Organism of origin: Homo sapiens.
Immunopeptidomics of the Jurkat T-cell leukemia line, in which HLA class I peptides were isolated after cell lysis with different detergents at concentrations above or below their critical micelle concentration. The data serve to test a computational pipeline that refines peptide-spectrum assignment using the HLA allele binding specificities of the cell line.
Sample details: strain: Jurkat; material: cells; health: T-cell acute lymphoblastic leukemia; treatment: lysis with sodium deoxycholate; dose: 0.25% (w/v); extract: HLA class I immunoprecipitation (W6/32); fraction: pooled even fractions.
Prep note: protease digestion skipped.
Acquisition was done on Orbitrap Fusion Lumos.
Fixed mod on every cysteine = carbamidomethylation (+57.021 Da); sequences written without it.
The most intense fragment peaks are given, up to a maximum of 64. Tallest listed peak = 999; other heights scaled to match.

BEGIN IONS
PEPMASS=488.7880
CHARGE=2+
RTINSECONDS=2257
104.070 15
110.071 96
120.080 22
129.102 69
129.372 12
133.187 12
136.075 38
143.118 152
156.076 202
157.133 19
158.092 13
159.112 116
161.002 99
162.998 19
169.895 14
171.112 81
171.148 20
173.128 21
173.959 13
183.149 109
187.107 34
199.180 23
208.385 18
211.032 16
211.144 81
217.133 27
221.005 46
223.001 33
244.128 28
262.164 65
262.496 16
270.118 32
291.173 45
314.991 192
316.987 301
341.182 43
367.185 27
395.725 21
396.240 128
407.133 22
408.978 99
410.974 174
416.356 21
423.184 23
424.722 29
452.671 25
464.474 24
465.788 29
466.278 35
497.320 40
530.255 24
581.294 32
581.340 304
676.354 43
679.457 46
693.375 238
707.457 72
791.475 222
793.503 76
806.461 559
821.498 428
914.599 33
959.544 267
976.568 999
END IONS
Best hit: GLLGRPINH
How sure: 99%
Molecular formula: C43H73N15O11; Theoretical neutral mass: 975.5614 Da; Precursor error: +0.0 ppm; Matched intensity: 50%
Ions assigned: imm H 110.071; a2 143.118; y1 156.076; b2 171.112; y2 270.118; b5 497.320; y6-NH3 676.354; a7 679.457; y6 693.375; b7 707.457; a8 793.503; y7 806.461; b8 821.498; prec 976.568